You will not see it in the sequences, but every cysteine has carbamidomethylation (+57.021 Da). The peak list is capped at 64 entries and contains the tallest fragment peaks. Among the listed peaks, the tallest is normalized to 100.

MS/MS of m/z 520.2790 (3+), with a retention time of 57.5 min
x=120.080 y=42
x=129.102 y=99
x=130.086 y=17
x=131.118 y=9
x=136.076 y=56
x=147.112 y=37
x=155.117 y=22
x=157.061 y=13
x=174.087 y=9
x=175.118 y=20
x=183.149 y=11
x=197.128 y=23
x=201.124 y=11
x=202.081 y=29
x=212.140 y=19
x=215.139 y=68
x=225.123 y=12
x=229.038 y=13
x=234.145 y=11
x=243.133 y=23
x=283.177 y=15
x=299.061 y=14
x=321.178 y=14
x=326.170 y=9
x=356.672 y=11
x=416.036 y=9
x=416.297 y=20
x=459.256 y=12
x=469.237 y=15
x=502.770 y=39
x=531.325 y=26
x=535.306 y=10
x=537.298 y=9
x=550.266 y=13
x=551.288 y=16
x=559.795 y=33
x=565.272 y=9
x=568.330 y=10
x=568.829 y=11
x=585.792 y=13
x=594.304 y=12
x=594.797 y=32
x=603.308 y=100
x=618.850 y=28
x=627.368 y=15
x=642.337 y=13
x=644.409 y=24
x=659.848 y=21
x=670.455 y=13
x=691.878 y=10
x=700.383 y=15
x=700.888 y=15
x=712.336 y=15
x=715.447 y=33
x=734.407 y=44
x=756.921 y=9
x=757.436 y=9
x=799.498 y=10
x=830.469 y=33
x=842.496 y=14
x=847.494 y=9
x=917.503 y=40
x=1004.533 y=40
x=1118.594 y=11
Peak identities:
y1+ 147.112
y6+ 734.407
y7+ 847.494
y11++ 642.337
b6+ 712.336
b6++ 356.672
y1-H2O+ 129.102
y1-NH3+ 130.086
y7-NH3+ 830.469
imm. F 120.080
imm. Y 136.076
Hits:
- FKSPDHLPDLYVK (prob. 90%)
Elemental formula: C74H111N17O20; Calculated monoisotopic mass: 1557.8191 Da; Explained intensity: 27%; Backbone bonds with an ion: 4 of 12; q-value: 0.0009; Protein match: Protein piccolo (PCLO, Q9Y6V0); Organism: Homo sapiens

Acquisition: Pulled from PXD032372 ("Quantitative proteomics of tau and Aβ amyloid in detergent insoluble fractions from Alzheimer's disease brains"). The sample was sourced from Homo sapiens. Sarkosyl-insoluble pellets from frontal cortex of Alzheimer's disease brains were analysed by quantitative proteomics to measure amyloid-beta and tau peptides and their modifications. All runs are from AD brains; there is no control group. 1% sarkosyl extraction of frontal cortex, 100,000g pellet, trypsin or Lys-N digestion, stable isotope labelled standards, label-free LC-MS/MS on Orbitrap. Conditions of this sample: material: frontal cortex; clinical group: Alzheimer's disease. Proteins were proteolysed with trypsin. The peptide ions were fragmented by HCD; the mass spectrometer was Orbitrap Eclipse.